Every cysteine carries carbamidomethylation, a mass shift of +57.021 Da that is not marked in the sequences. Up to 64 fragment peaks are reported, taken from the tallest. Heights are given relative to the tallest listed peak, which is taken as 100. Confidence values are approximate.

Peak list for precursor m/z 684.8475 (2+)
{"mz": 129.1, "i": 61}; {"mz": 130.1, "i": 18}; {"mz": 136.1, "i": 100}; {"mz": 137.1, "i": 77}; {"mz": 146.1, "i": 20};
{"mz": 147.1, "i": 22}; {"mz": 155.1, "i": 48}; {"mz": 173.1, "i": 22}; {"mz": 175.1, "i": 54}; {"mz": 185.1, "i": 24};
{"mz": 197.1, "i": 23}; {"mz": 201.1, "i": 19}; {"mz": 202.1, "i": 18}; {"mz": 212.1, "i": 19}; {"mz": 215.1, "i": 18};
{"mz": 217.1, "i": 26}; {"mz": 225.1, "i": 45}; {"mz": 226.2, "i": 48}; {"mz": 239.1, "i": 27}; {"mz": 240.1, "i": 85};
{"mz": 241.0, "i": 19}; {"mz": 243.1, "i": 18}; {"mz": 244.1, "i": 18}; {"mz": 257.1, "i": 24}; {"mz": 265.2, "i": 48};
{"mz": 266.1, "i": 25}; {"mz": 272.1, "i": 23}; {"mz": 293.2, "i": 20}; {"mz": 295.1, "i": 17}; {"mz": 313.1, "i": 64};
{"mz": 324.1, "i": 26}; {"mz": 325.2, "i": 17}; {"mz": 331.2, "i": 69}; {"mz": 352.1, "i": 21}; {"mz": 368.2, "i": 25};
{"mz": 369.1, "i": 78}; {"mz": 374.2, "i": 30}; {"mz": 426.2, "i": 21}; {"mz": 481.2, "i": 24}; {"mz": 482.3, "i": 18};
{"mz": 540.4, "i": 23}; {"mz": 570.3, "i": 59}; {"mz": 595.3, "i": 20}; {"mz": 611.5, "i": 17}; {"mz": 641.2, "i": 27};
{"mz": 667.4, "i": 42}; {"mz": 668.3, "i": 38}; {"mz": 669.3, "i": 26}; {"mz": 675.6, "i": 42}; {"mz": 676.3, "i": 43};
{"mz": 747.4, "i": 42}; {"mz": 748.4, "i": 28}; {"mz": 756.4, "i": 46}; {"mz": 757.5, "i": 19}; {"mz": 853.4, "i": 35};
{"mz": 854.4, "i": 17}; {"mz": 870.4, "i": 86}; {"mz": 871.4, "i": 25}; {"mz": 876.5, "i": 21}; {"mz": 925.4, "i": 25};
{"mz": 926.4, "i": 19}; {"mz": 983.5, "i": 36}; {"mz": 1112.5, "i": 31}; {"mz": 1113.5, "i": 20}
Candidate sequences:
1) QQEINSENLSAK(+8.01)	near certain
Formula: C49[13C]6H93N15[15N]2O23
Theoretical neutral mass: 1367.6772 Da
Mass error: +2.4 ppm
Bond coverage: 9 of 11
Source protein: N-alpha-acetyltransferase 16, NatA auxiliary subunit (NAA16, Q6N069)
Species: Homo sapiens
Measured neutral mass: 1367.680 Da
Residues whose order the peaks leave open: S6-E7
Annotated peaks:
y1: 155.1
y2: 226.2
y3: 313.1
y4: 426.2
y5: 540.4
y7: 756.4
y8: 870.4
y9: 983.5
y10: 1112.5
b2: 257.1
b2-H2O: 239.1
b2-NH3: 240.1
b3-H2O: 368.2
b3-NH3: 369.1
b4-H2O: 481.2
b5-H2O: 595.3
b8-H2O: 925.4
precursor-H2O²⁺: 675.6
y7+i: 757.5
y8+i: 871.4
y10+i: 1113.5

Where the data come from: Species of origin: Homo sapiens. Spectrometer: Orbitrap Fusion. Fragment m/z values are accurate only to about 0.5.